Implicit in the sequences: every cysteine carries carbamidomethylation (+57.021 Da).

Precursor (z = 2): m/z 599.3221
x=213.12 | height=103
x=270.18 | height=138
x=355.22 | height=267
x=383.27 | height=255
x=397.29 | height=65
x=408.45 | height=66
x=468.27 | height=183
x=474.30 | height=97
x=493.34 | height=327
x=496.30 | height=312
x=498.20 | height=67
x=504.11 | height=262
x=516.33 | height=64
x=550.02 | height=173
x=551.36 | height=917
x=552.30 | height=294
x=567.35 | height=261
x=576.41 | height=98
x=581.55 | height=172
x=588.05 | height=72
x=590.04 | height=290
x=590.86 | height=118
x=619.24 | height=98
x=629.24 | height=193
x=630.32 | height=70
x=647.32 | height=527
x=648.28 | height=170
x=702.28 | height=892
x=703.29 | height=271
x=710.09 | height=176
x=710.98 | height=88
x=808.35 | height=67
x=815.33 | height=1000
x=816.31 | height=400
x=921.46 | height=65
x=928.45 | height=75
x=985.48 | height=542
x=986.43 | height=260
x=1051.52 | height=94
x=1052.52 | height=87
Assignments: 213.12 b2; 270.18 b3; 355.22 a4; 383.27 b4; 408.45 y7²⁺; 493.34 y9²⁺; 496.30 b5; 498.20 y4; 550.02 y10²⁺; 702.28 y6; 703.29 y6 isotope; 815.33 y7; 816.31 y7 isotope; 928.45 y8; 985.48 y9; 986.43 y9 isotope; 1051.52 b10
Top hit: VLGILGM[Oxidation]M[Oxidation]GFK (almost certain)
Mods: oxidation on M7 and oxidation on M8 | Molecular formula: C54H92N12O14S2 | Precursor error: -0.1 ppm | Source protein: Heterokaryon incompatibility domain-containing protein (KP509_17G057800, A0A8T2SX82) | Protein positions: 319-329 | Observed mass: 1196.630 Da | Order taken from the database: G6-M7, M8-F10

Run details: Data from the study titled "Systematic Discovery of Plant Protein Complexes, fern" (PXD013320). Sample source (organism): Ceratopteris richardii. Sample details: run type: fraction series; material: frond extract; extract: native extract, size exclusion chromatography. Cleaved with trypsin. Measurements were performed with Orbitrap Fusion as the instrument. Low-resolution MS/MS; allow 0.5 m/z on fragment masses.